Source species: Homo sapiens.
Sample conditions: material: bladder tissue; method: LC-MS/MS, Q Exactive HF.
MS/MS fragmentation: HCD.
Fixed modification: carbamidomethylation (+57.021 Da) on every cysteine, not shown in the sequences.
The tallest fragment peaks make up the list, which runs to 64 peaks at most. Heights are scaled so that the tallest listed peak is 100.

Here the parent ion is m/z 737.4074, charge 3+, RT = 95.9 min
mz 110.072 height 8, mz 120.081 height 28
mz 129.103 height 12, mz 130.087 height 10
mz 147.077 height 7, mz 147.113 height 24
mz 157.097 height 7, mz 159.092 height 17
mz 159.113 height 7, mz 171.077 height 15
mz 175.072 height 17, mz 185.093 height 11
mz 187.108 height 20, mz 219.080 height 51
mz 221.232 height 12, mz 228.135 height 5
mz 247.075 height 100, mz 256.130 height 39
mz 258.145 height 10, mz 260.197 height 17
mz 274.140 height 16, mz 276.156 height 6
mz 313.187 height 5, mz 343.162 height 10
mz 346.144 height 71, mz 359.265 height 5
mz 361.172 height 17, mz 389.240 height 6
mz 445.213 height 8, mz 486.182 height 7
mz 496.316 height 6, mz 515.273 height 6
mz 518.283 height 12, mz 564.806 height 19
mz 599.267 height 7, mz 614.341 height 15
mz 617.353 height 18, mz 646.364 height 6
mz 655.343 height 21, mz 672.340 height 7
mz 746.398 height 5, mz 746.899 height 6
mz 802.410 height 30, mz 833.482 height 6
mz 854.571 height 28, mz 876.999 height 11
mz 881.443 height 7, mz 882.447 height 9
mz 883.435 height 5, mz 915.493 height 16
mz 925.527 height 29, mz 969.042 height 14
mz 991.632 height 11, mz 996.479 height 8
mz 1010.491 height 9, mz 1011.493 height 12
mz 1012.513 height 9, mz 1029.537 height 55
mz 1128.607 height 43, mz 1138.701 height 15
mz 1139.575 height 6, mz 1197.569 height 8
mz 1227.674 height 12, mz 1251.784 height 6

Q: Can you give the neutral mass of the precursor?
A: 2209.200 Da, i.e. (m/z − 1.00728) × 3.

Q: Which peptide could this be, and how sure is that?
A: SSVSPSGEDLIFHPVSVLVLK (firm, 99%)

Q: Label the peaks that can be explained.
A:
- 147.11: y1
- 260.20: y2
- 359.27: y3
- 854.57: y8
- 991.63: y9
- 496.32: y9 2+
- 1138.70: y10
- 1251.78: y11
- 833.48: y15 2+
- 877.00: y16 2+
- 925.53: y17 2+
- 969.04: y18 2+
- 646.36: y18 3+
- 175.07: b2
- 274.14: b3
- 361.17: b4
- 129.10: y1-H2O
- 130.09: y1-NH3
- 256.13: b3-H2O
- 343.16: b4-H2O
- 147.08: a2
- 486.18: int(PSGED)
- 599.27: int(PSGEDL)
- 110.07: immonium H
- 120.08: immonium F